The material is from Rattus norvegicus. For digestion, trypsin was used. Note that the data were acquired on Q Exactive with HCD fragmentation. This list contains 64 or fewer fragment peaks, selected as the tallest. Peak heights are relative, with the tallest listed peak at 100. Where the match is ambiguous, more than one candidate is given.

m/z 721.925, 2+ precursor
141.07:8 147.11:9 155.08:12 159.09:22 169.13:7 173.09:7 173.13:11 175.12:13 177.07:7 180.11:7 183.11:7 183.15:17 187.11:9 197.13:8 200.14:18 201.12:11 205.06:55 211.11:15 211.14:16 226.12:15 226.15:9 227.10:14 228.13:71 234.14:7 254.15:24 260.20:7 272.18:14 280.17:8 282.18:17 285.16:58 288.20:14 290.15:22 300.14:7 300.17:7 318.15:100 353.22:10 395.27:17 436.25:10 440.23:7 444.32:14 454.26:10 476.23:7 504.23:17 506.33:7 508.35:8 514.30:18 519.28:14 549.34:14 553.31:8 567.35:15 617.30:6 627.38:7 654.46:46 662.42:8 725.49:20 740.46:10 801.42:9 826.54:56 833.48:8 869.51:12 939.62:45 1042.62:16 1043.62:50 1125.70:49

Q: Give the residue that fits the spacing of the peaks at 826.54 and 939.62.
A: Observed 113.08, residue mass 113.08, matched to leucine or isoleucine (L/I).

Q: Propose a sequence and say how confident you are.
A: M(ox)GLWITAPIALLK, almost certain

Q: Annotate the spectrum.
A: 141.07: b2-CH4SO | 147.11: y1 | 155.08: TA-H2O internal | 159.09: imm(W) | 173.09: TA internal | 177.07: a2 | 183.15: PI-CO internal | 205.06: b2 | 211.14: PI internal | 254.15: b3-CH4SO | 260.20: y2 | 272.18: LW-CO internal | 282.18: API internal | 290.15: a3 | 300.14: b3-H2O | 300.17: LW internal | 318.15: b3 | 353.22: APIA internal | 395.27: PIAL internal | 440.23: b4-CH4SO | 444.32: y4 | 476.23: a4 | 504.23: b4 | 508.35: PIALL internal | 553.31: b5-CH4SO | 654.46: y6 | 725.49: y7 | 826.54: y8 | 939.62: y9 | 1125.70: y10

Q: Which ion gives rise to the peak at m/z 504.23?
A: The ion b4 gives the peak at m/z 504.23; it corresponds to the first 4 residues (MGLW), charge 1+.

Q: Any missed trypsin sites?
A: None.

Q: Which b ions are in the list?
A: b2, b3 and b4.

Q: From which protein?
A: CDP-diacylglycerol--inositol 3-phosphatidyltransferase (Cdipt, P70500), residues 174 to 186.